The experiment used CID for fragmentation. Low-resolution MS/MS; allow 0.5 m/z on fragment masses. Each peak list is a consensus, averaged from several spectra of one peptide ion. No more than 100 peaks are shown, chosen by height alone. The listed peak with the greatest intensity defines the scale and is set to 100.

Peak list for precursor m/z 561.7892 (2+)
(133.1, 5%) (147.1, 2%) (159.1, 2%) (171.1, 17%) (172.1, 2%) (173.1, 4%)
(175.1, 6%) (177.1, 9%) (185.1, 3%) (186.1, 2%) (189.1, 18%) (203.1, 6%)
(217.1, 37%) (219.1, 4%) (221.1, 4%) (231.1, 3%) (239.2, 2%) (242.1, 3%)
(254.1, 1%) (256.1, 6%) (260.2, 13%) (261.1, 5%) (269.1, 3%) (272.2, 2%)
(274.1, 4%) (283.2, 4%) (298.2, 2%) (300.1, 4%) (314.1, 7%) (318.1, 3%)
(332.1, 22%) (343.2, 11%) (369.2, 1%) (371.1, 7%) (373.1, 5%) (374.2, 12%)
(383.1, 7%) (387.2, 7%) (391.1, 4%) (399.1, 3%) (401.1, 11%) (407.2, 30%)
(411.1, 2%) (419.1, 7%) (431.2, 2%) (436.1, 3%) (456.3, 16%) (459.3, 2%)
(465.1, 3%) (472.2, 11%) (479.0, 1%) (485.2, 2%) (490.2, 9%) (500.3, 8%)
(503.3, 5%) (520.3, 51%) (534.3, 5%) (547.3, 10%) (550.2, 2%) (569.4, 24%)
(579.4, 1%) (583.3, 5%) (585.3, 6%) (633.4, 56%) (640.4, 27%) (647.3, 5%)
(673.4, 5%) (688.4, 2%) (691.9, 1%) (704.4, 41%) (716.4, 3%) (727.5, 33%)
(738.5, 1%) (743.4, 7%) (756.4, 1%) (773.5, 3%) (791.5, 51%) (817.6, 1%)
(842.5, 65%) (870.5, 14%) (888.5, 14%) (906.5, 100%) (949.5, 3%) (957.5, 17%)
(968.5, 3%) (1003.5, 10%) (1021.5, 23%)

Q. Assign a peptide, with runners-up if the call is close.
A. TDDSALLM(ox)LK
How sure: 99%

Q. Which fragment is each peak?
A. 147.1 is y1, 189.1 is a2, 217.1 is b2, 242.1 is y2-H2O, 260.2 is y2, 314.1 is b3-H2O, 332.1 is b3, 391.1 is a4, 401.1 is b4-H2O, 407.2 is y3, 419.1 is b4, 472.2 is b5-H2O, 490.2 is b5, 503.3 is y4-NH3, 520.3 is y4, 585.3 is b6-H2O, 633.4 is y5, 704.4 is y6, 716.4 is b7, 773.5 is y7-H2O, 791.5 is y7, 888.5 is y8-H2O, 906.5 is y8, 1003.5 is y9-H2O, 1021.5 is y9

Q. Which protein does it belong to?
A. Hepcidin (Hamp, Q99MH3), residues 46 to 55.

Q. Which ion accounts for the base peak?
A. m/z 906.5 is identified as y8, representing the last 8 residues (DSALLMLK), charge 1+.

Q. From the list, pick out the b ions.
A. b2, b3, b4, b5 and b7.